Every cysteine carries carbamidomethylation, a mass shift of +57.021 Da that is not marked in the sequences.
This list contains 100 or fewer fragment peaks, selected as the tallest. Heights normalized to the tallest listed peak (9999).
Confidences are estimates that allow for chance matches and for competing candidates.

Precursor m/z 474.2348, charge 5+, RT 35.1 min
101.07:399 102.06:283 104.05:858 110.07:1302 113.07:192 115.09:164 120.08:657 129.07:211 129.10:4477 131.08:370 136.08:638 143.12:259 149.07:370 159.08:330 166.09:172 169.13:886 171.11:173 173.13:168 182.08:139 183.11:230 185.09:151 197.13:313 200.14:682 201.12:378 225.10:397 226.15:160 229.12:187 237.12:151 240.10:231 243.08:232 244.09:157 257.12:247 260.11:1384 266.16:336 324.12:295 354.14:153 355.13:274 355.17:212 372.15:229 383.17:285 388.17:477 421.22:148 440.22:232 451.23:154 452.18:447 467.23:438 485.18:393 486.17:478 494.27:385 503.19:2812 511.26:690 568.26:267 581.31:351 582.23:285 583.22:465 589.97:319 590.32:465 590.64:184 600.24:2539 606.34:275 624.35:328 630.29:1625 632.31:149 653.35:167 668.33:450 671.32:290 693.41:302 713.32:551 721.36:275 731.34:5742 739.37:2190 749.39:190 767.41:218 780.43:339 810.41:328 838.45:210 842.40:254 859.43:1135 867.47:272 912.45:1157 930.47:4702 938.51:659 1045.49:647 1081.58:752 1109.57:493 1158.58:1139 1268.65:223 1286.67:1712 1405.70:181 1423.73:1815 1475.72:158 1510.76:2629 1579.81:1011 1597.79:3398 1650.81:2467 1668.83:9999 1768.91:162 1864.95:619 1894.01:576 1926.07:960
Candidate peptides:
* MQQDPVASSHKIDAKTYREY - confident, 99%
Monoisotopic mass: 2366.1325 Da
Bond coverage: 17 of 19
Order not shown by the fragments: M1-Q2, R18-E19
Assigned peaks: immonium Q 101.07, immonium E 102.06, immonium M 104.05, immonium H 110.07, int(AS-CO) 131.08, immonium Y 136.08, int(VA-CO) 143.12, int(AS) 159.08, int(PV-CO) 169.13, int(VA) 171.11, y1 182.08, int(PV) 197.13, int(AK) 200.14, int(ID-CO) 201.12, int(SH) 225.10, int(ID) 229.12, b2-NH3 243.08, int(QD) 244.09, int(QQ) 257.12, b2 260.11, int(HK) 266.16, int(QQD) 372.15, int(ASSH) 383.17, b3 388.17, y6-H2O++ 421.22, int(SSHK) 440.22, y3 467.23, b4-H2O 485.18, b4-NH3 486.17, int(HKID) 494.27, b4 503.19, b5-H2O 582.23, b5-NH3 583.22, y15+++ 589.97, b5 600.24, y4 630.29, y5-H2O 713.32, y5 731.34, y6-NH3 842.40, y6 859.43, y7-H2O 912.45, y7 930.47, y8 1045.49, y9 1158.58, y10-H2O 1268.65, y10 1286.67, y11 1423.73, y12 1510.76, y13 1597.79, y14 1668.83, y16 1864.95

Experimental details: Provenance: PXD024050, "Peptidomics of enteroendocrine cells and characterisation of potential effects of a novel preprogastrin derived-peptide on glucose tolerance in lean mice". Material from Mus musculus was analysed. FACS-sorted cells or tissue homogenised in 6 M guanidine HCl, 80% acetonitrile precipitation, HLB µElution SPE, reduction and alkylation; nano-flow LC-MS/MS on Q Exactive Plus, data-dependent acquisition, PEAKS identification. Peptides analyzed as is, no protease digest.